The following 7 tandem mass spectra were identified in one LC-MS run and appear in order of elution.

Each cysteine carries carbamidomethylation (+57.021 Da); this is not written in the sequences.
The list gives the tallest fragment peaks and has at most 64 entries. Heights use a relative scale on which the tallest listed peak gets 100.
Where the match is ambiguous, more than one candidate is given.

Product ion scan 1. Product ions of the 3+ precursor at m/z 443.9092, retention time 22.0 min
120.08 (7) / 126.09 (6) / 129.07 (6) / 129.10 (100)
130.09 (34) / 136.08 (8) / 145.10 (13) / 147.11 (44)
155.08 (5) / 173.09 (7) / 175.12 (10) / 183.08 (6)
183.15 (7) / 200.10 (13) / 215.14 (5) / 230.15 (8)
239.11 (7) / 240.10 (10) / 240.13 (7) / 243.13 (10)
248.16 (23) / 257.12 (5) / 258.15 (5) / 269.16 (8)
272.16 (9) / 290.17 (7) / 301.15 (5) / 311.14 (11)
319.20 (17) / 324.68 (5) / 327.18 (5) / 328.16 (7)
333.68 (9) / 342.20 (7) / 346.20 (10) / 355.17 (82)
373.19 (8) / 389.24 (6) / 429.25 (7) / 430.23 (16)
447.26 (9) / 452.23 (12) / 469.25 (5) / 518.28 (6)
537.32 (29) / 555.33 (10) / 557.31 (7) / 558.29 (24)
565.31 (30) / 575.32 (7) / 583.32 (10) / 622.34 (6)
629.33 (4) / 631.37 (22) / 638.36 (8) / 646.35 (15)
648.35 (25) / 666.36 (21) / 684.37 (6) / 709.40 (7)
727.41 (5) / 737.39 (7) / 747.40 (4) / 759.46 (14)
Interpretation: ESRPLTAQQATK
Confidence in the match: 0.99
Modified residues: none
Theoretical neutral mass: 1328.7048 Da
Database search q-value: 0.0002
Labelled peaks: y1-18 at 129.10 | y1-17 at 130.09 | internal-TA-28 at 145.10 | y1 at 147.11 | internal-TA-18 at 155.08 | internal-TA at 173.09 | internal-AQ at 200.10 | internal-LT at 215.14 | y2-18 at 230.15 | y2 at 248.16 | internal-QQ at 257.12 | internal-TAQ at 301.15 | y3 at 319.20 | internal-AQQ at 328.16 | b6-18^2+ at 333.68 | b3-18 at 355.17 | b3 at 373.19 | y4-17 at 430.23 | y4 at 447.26 | b4-18 at 452.23 | a5 at 555.33 | y5-17 at 558.29 | b5-18 at 565.31 | y5 at 575.32 | b5 at 583.32 | y6-17 at 629.33 | y6 at 646.35 | b6-18 at 666.36 | b6 at 684.37 | b7-18 at 737.39 | y7 at 747.40

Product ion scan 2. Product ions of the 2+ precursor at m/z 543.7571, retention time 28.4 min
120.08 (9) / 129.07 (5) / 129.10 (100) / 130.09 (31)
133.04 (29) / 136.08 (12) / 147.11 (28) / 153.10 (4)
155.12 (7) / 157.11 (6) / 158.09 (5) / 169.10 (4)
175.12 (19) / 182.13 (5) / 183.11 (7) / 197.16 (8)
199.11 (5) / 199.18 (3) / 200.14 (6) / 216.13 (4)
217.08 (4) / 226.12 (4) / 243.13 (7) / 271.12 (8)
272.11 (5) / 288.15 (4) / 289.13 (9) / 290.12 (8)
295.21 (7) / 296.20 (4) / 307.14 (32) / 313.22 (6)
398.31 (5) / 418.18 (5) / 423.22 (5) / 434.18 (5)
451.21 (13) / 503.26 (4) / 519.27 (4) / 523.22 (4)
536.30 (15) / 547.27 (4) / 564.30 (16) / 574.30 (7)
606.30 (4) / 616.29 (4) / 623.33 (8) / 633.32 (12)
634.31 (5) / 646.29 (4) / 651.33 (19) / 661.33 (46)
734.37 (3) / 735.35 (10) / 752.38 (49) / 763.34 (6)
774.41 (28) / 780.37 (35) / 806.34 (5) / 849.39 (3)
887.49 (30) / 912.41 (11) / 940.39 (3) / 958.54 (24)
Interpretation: RMYLSECK
Confidence in the match: 0.99
Modified residues: only the fixed ones
Theoretical neutral mass: 1085.4998 Da
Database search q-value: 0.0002
Labelled peaks: y1-18 at 129.10 | y1-17 at 130.09 | C(cam) immonium at 133.04 | Y immonium at 136.08 | y1 at 147.11 | b2-17 at 271.12 | b2 at 288.15 | y2-18 at 289.13 | y2-17 at 290.12 | y2 at 307.14 | y3-18 at 418.18 | a3 at 423.22 | b3-17 at 434.18 | b3 at 451.21 | y4 at 523.22 | a4 at 536.30 | b4-17 at 547.27 | b4 at 564.30 | a5 at 623.33 | b5-18 at 633.32 | b5-17 at 634.31 | b5 at 651.33 | a6 at 752.38 | b6-17 at 763.34 | b6 at 780.37 | a7 at 912.41 | b7 at 940.39

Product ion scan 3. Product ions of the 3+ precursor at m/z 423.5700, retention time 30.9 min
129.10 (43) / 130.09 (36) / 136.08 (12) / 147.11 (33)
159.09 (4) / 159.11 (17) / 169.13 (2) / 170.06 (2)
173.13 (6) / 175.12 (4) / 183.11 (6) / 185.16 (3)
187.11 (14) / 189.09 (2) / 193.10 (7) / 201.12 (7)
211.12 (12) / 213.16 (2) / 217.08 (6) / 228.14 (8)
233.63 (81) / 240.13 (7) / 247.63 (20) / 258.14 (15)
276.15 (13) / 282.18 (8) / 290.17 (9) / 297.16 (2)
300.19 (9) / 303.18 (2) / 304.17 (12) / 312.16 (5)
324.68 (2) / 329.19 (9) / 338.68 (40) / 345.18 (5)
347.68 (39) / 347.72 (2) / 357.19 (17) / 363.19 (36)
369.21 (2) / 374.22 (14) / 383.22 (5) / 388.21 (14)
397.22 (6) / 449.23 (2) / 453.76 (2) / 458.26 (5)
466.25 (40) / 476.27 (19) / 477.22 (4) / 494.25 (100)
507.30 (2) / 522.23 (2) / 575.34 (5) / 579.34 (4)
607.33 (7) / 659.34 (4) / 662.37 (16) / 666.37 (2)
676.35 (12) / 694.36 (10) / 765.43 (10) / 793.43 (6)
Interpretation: AREHLSVLSEK
Confidence in the match: 0.99
Modified residues: none
Theoretical neutral mass: 1267.6884 Da
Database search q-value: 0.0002
Labelled peaks: y1-18 at 129.10 | y1-17 at 130.09 | y1 at 147.11 | internal-SV-28 at 159.11 | internal-LS-28 at 173.13 | internal-LS-18 at 183.11 | internal-VL-28 at 185.16 | internal-SV at 187.11 | internal-SE-28 at 189.09 | internal-LS at 201.12 | b2-17 at 211.12 | internal-VL at 213.16 | internal-SE at 217.08 | b2 at 228.14 | b4^2+ at 247.63 | y2-18 at 258.14 | y2 at 276.15 | internal-LSV-18 at 282.18 | internal-LSV at 300.19 | b5^2+ at 304.17 | a3 at 329.19 | b6-18^2+ at 338.68 | y3-18 at 345.18 | b6^2+ at 347.68 | b3 at 357.19 | y3 at 363.19 | b7-18^2+ at 388.21 | b7^2+ at 397.22 | b8^2+ at 453.76 | y4-18 at 458.26 | a4 at 466.25 | y4 at 476.27 | b4-17 at 477.22 | b4 at 494.25 | y5 at 575.34 | a5 at 579.34 | b5 at 607.33 | y6 at 662.37 | a6 at 666.37 | b6-18 at 676.35 | b6 at 694.36 | a7 at 765.43 | b7 at 793.43

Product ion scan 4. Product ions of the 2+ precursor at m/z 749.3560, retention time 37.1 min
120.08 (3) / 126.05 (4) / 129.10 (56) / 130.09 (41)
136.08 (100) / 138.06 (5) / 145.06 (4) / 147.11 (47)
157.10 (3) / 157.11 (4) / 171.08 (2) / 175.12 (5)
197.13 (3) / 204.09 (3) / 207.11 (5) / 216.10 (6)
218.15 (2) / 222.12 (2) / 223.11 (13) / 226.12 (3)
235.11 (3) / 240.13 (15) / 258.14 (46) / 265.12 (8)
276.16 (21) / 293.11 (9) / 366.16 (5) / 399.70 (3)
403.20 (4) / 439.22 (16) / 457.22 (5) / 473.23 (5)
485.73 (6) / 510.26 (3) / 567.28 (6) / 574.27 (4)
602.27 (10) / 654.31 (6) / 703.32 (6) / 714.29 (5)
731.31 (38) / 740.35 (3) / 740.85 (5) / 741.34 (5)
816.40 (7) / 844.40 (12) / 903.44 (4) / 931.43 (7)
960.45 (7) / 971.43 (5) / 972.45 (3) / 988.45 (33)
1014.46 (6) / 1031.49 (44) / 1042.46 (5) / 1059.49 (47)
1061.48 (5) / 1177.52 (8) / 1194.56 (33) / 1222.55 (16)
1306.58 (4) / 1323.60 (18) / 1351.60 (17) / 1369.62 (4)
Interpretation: RGVCEEISGAYEK
Confidence in the match: 0.99
Modified residues: only the fixed ones
Theoretical neutral mass: 1496.6929 Da
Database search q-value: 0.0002
Labelled peaks: y1-18 at 129.10 | y1-17 at 130.09 | Y immonium at 136.08 | internal-SG at 145.06 | y1 at 147.11 | internal-GV at 157.10 | internal-AY-28 at 207.11 | internal-SGA at 216.10 | internal-AY at 235.11 | y2-18 at 258.14 | internal-YE-28 at 265.12 | y2 at 276.16 | internal-YE at 293.11 | b6^2+ at 366.16 | y3 at 439.22 | b8-18^2+ at 457.22 | b4 at 473.23 | b9-18^2+ at 485.73 | y4 at 510.26 | y5 at 567.28 | a5 at 574.27 | b5 at 602.27 | y6 at 654.31 | a6 at 703.32 | b6-17 at 714.29 | b6 at 731.31 | parent-18^2+ at 740.35 | parent-17^2+ at 740.85 | a7 at 816.40 | b7 at 844.40 | a8 at 903.44 | b8 at 931.43 | a9 at 960.45 | b9-17 at 971.43 | b9 at 988.45 | a10 at 1031.49 | b10-17 at 1042.46 | b10 at 1059.49 | a11 at 1194.56 | b11 at 1222.55 | y12-18 at 1323.60 | b12 at 1351.60

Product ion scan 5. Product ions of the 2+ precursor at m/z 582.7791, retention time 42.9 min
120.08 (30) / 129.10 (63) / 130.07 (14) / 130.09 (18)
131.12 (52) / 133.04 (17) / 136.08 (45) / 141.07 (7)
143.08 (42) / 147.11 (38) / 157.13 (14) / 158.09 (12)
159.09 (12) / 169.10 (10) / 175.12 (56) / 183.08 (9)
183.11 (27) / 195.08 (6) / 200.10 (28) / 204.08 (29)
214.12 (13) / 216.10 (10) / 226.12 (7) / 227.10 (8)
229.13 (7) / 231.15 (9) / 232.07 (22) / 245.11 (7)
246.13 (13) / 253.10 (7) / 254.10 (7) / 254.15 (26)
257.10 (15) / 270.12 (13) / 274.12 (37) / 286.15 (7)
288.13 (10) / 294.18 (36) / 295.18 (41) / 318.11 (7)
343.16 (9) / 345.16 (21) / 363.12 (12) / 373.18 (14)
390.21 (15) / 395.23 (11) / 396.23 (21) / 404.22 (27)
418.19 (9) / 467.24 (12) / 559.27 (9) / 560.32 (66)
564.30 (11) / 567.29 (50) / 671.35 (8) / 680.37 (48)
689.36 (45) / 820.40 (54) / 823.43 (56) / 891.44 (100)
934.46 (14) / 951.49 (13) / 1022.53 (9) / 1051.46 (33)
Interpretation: ICAMEGLSQR
Confidence in the match: 0.99
Modified residues: only the fixed ones
Theoretical neutral mass: 1163.5427 Da
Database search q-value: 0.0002
Labelled peaks: C(cam) immonium at 133.04 | y1-17 at 158.09 | y1 at 175.12 | a2 at 246.13 | b2 at 274.12 | y2-17 at 286.15 | internal-MEG at 318.11 | b3 at 345.16 | internal-CAM at 363.12 | y3-17 at 373.18 | y3 at 390.21 | y5 at 560.32 | y6-18 at 671.35 | y6 at 689.36 | y7 at 820.40 | y8 at 891.44 | y9 at 1051.46

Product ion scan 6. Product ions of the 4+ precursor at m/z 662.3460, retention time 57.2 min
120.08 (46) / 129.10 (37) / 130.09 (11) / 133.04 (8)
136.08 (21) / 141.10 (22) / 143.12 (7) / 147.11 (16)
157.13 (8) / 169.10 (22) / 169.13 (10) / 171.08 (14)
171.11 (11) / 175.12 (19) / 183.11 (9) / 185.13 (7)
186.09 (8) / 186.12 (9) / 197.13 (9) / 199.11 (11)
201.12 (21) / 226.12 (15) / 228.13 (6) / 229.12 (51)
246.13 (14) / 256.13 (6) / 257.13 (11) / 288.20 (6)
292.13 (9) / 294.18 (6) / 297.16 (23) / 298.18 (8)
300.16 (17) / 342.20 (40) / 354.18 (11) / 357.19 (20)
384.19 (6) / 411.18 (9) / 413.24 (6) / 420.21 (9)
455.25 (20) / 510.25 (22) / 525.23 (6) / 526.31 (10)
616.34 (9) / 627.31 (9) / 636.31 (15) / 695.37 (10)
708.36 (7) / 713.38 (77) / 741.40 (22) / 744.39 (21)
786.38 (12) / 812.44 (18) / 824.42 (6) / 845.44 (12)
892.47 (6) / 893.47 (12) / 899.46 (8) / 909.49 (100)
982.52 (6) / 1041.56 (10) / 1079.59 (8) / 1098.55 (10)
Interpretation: CLHNKVDLGFSPAQGLPASQTHLR
Confidence in the match: 0.90
Modified residues: only the fixed ones
Theoretical neutral mass: 2645.3496 Da
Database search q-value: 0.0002
Labelled peaks: F immonium at 120.08 | a1 at 133.04 | y1 at 175.12 | a2 at 246.13 | internal-SPA at 256.13 | internal-AQG at 257.13 | y2 at 288.20 | internal-PAQ at 297.16 | internal-PAQG at 354.18 | internal-SPAQ at 384.19 | b3 at 411.18 | y8^2+ at 455.25 | b9-18^2+ at 510.25 | b4 at 525.23 | y4 at 526.31 | b11-18^2+ at 627.31 | b11^2+ at 636.31 | y6 at 741.40 | y7 at 812.44 | y8-17 at 892.47 | y8 at 909.49 | y10 at 1079.59
Likely interfering peptide: IDLAPTPPVTDGK (2+, m/z 662.36): y1 at 147.11 | b2 at 229.12 | b3 at 342.20 | b4 at 413.24 | y4 at 420.21 | y7 at 713.38 | y10 at 982.52

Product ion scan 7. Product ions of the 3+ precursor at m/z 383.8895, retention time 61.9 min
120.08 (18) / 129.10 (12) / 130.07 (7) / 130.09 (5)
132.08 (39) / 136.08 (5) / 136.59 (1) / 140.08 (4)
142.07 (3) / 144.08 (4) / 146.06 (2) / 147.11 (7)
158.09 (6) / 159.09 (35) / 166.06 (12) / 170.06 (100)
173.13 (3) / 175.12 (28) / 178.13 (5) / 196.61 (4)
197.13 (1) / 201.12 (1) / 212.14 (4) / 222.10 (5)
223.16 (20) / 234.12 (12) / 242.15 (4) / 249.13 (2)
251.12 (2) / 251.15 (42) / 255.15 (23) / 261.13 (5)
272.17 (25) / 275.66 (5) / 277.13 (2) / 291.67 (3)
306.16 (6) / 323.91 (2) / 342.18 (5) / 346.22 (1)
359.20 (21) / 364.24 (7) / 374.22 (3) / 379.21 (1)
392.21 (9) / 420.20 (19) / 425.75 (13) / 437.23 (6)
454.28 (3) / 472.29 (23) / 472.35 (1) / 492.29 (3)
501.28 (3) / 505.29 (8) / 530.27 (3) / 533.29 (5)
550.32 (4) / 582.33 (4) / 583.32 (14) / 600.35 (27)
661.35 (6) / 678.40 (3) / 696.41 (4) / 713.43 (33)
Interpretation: WLHLQLSPR
Confidence in the match: 0.99
Modified residues: none
Theoretical neutral mass: 1148.6455 Da
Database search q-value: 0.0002
Labelled peaks: y2^2+ at 136.59 | y1-17 at 158.09 | W immonium at 159.09 | internal-LS-28 at 173.13 | y1 at 175.12 | internal-LS at 201.12 | internal-LH-28 at 223.16 | internal-LQ at 242.15 | internal-LH at 251.15 | y2-17 at 255.15 | y2 at 272.17 | b4^2+ at 275.66 | y5-18^2+ at 291.67 | y3-17 at 342.18 | y3 at 359.20 | internal-HLQ at 379.21 | y7^2+ at 425.75 | b3 at 437.23 | y4-18 at 454.28 | y4 at 472.29 | internal-LHLQ at 492.29 | b4 at 550.32 | y5-18 at 582.33 | y5-17 at 583.32 | y5 at 600.35 | b5-17 at 661.35 | y6-17 at 696.41 | y6 at 713.43

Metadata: The protein sample was treated with trypsin for digestion. The peptides were measured on Q Exactive.